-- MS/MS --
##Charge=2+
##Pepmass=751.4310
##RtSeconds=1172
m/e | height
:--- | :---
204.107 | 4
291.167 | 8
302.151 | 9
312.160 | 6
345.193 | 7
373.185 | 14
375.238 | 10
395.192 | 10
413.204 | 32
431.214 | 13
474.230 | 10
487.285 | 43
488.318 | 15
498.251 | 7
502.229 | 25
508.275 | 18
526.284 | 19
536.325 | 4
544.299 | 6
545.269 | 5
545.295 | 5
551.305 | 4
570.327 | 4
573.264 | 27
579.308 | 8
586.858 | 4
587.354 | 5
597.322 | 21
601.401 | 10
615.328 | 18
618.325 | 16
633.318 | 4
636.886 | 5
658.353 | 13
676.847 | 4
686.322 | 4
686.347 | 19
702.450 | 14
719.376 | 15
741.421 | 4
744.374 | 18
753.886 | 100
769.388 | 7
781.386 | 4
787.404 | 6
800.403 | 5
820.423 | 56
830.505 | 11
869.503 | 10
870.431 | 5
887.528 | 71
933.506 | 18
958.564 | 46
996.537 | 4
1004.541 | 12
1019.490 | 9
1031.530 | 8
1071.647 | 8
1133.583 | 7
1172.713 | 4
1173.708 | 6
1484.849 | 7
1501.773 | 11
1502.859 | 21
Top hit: ETVTLAGQTIILSR 0.99
Formula: C65H116N18O22 | Error: -2.5 ppm | Bond coverage: 9 of 13 | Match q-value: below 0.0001 | Order not shown by the fragments: E1-V3, L12-R14
Peak identities:
- y3 +LSR, 375.238
- y4 +I, 488.318
- y5 +I, 601.401
- y6 +T, 702.450
- y7 +Q, 830.505
- y8 +G, 887.528
- y9 +A, 958.564
- y10 +L, 1071.647
- y10++, 536.325
- y11 +T, 1172.713
- y11++, 586.858
- b4, 431.214
- b5 +L, 544.299
- b6 +A, 615.328
- b8 +GQ, 800.403
- y8-H2O, 869.503
- b3-H2O, 312.160
- b4-H2O, 413.204
- b5-H2O, 526.284
- b6-H2O, 597.322
- b10-H2O, 996.537

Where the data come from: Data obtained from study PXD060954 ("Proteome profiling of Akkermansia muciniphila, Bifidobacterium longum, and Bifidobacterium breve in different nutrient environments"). Material from Akkermansia muciniphila ATCC BAA-835 was analysed. The protein sample was treated with trypsin for digestion. Spectrometer: timsTOF Pro.